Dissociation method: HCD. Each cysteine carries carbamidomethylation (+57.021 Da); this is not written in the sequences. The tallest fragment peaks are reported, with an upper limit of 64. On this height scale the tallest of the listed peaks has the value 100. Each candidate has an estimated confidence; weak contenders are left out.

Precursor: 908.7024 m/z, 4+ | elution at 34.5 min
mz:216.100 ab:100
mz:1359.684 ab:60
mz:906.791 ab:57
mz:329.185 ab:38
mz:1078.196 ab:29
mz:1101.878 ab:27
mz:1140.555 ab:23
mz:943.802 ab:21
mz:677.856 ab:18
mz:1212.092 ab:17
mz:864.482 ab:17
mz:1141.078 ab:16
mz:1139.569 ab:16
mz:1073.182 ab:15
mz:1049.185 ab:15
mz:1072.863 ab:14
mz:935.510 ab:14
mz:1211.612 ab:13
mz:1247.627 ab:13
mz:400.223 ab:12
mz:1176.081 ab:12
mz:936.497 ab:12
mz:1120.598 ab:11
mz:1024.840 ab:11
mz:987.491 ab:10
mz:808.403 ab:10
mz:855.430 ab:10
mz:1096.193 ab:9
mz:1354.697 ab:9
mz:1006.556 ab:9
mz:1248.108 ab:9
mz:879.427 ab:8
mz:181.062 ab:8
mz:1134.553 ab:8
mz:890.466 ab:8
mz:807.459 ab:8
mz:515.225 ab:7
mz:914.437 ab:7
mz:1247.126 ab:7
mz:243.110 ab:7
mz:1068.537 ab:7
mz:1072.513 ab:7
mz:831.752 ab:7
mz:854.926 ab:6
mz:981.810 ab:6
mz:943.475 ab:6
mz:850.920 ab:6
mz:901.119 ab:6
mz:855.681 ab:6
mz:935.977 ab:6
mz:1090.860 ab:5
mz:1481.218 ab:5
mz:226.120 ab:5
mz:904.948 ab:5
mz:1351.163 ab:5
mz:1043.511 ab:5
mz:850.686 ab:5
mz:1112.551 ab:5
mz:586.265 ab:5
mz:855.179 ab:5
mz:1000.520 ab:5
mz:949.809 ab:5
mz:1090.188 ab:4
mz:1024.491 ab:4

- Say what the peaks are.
  - b2, 216.100
- int(QP), 226.120
- int(QN), 243.110
- b3, 329.185
- b4, 400.223
- y13(2+), 677.856
- y7, 807.459
- b17-18(2+), 808.403
- y25(3+), 831.752
- y34(4+), 854.926
- y34(4+) isotope, 855.179
- y34(4+) 2nd isotope, 855.430
- y34(4+) 3rd isotope, 855.681
- y8, 864.482
- y17(2+), 879.427
- y27(3+), 906.791
- b9, 914.437
- y9, 935.510
- y18(2+), 935.977
- y29(3+), 987.491
- y10, 1006.556
- y31(3+), 1049.185
- y20(2+), 1068.537
- y32(3+), 1078.196
- y33(3+), 1101.878
- y11, 1120.598
- y34(3+), 1139.569
- y22(2+), 1140.555
- y23(2+), 1176.081
- y24(2+), 1211.612
- y25(2+), 1247.126
- y25(2+) isotope, 1247.627
- b25-17(2+), 1248.108
- y27-17(2+), 1351.163
- y13, 1354.697
- y27(2+), 1359.684

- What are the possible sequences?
  1. SQIASGQNQPQAAAGSHQLSMGQPHNAAGPSPHTLR (confidence 99%)